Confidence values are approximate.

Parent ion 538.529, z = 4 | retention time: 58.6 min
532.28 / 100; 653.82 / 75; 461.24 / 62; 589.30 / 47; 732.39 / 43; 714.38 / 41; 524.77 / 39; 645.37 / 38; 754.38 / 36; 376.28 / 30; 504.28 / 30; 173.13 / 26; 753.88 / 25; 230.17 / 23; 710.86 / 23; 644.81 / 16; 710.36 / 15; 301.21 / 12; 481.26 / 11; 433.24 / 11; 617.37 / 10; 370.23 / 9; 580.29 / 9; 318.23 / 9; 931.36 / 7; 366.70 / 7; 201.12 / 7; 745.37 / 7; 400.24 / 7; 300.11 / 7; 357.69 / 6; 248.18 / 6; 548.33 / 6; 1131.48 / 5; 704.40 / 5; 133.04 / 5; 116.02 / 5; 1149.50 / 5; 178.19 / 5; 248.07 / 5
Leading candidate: [TMT6plex]-AC[Carbamidomethyl]ALSIEESC[Carbamidomethyl]RPGDK[TMT6plex]
Confidence: firm
Modified residues: a TMT 6/10/11-plex tag on the N-terminus, carbamidomethylation on C2, carbamidomethylation on C10 and a TMT 6/10/11-plex tag on K15
Molecular formula: C83[13C]8H153N23[15N]2O30S2
Explained intensity: 81%
Bond coverage: 11 of 14
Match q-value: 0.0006
From protein: Succinate dehydrogenase [ubiquinone] flavoprotein subunit, mitochondrial (SDHA, P31040)
Organism: Homo sapiens
Peak assignments: 133.04 imm(C(cam)), 173.13 LS-CO internal, 201.12 LS internal, 230.17 tag ion, 248.07 SC[Carbamidomethyl] internal, 301.21 b(1), 376.28 y(1), 433.24 a(2), 461.24 b(2), 481.26 y(6)^2+, 504.28 a(3), 524.77 y(7)^2+, 532.28 b(3), 548.33 y(3), 580.29 y(8)-H2O^2+, 589.30 y(8)^2+, 644.81 y(9)-H2O^2+, 645.37 y(4), 653.82 y(9)^2+, 704.40 a(5), 710.36 y(10)^2+, 710.86 y(10)^2+ iso1, 714.38 b(5)-H2O, 732.39 b(5)

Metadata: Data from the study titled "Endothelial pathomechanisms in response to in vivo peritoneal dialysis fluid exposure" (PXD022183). The sample derives from Homo sapiens. Micro-dissected arteriolar rings lysed in urea/thiourea/CHAPS buffer, FASP tryptic digestion, TMT 10-plex labelling, pooled, high-pH reverse-phase offline fractionation, low-pH nano-LC-MS/MS with data-dependent top-15 HCD on Orbitrap. Enzyme: trypsin. Instrument = Q Exactive; fragmentation = HCD.